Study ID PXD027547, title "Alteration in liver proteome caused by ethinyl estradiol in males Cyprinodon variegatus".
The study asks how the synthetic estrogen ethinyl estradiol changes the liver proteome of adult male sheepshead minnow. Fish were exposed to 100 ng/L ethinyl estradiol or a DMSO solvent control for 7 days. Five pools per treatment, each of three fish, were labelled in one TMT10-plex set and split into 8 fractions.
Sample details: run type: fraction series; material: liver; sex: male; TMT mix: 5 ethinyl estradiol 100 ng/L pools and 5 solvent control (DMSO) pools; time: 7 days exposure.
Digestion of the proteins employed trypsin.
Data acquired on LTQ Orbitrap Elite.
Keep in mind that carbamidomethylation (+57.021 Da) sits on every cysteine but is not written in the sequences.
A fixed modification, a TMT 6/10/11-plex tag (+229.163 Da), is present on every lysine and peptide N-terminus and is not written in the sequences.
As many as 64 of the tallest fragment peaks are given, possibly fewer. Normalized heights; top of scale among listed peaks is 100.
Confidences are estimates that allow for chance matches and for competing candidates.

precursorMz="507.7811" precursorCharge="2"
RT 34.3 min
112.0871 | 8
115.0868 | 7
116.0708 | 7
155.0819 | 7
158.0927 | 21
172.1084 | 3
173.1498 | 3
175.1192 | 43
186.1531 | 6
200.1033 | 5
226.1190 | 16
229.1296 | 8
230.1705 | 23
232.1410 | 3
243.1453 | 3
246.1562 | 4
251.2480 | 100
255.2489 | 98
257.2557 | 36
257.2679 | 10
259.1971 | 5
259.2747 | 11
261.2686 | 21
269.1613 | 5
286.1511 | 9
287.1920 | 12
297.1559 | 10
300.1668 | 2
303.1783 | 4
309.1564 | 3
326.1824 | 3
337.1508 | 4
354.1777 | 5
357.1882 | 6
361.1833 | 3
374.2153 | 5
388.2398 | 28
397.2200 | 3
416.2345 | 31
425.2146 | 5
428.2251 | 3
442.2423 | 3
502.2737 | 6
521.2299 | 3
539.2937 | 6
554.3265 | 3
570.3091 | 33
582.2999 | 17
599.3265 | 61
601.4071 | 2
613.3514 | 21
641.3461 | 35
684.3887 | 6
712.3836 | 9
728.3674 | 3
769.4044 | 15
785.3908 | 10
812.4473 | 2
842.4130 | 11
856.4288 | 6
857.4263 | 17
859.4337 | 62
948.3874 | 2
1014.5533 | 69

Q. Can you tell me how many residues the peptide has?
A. It contains 9 residues.

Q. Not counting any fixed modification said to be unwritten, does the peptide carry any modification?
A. None to report.

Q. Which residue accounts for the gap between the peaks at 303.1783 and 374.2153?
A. Subtraction gives 71.0370, which matches the residue mass of alanine (A) (71.0371).

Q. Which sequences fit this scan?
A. GEPGAAGAR [high, 99%]

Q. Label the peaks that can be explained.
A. 175.1192 (y1) | 246.1562 (y2) | 303.1783 (y3) | 374.2153 (y4) | 502.2737 (y6) | 599.3265 (y7) | 300.1668 (y7(2+)) | 728.3674 (y8) | 287.1920 (b1) | 416.2345 (b2) | 570.3091 (b4) | 641.3461 (b5) | 712.3836 (b6) | 769.4044 (b7) | 158.0927 (y1-17) | 229.1296 (y2-17) | 286.1511 (y3-17) | 357.1882 (y4-17) | 428.2251 (y5-17) | 582.2999 (y7-17) | 259.1971 (a1) | 388.2398 (a2) | 613.3514 (a5) | 684.3887 (a6) | 1014.5533 (parent) | 200.1033 (int(GAA)) | 226.1190 (int(PGA)) | 297.1559 (int(PGAA)) | 354.1777 (int(PGAAG)) | 425.2146 (int(PGAAGA)) | 112.0871 (R-17 immonium) | 230.1705 (whole tag)

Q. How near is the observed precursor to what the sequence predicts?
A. Calculated m/z 507.7801 implies an error of +1.9 ppm.